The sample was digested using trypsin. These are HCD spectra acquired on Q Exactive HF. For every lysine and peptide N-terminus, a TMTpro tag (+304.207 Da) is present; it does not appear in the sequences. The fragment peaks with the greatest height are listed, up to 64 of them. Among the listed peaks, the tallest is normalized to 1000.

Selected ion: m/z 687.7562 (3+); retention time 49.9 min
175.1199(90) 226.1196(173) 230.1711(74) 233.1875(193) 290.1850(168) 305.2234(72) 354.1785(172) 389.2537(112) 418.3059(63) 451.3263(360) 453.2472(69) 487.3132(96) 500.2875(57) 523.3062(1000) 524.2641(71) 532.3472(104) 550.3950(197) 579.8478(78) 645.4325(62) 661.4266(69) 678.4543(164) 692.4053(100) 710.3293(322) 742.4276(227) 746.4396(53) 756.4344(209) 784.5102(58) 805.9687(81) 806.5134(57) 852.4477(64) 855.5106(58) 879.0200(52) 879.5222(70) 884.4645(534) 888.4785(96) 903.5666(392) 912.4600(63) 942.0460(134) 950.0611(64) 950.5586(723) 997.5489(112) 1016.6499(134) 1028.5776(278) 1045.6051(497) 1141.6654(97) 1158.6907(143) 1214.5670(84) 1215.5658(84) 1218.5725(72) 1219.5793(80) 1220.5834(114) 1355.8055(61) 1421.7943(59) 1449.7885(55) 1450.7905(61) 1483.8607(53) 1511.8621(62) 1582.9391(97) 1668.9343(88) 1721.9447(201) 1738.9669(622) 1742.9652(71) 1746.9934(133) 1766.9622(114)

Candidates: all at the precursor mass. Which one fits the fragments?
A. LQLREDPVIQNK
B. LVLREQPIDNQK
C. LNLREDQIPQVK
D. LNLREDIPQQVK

Candidate D: LNLREDIPQQVK. The matched b and y ions number 4 for A, 3 for B, 13 for C and 17 for D.

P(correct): 99%
Assignments: {"b6++": 523.3062, "b6+": 1045.6051, "y5+": 903.5666, "y1+": 451.3263, "b6-NH3+": 1028.5776, "b10++": 756.4344, "y2+": 550.3950, "int PQ": 226.1196, "int PQQ": 354.1785, "y3+": 678.4543, "b7+": 1158.6907, "y6+": 1016.6499, "b2+": 532.3472, "b9++": 692.4053, "b7-NH3+": 1141.6654, "b11++": 805.9687, "b7++": 579.8478, "int PQQV": 453.2472, "y3-NH3+": 661.4266, "b1+": 418.3059, "b3+": 645.4325, "b10+": 1511.8621, "b4-NH3+": 784.5102, "y4+": 806.5134, "a10+": 1483.8607}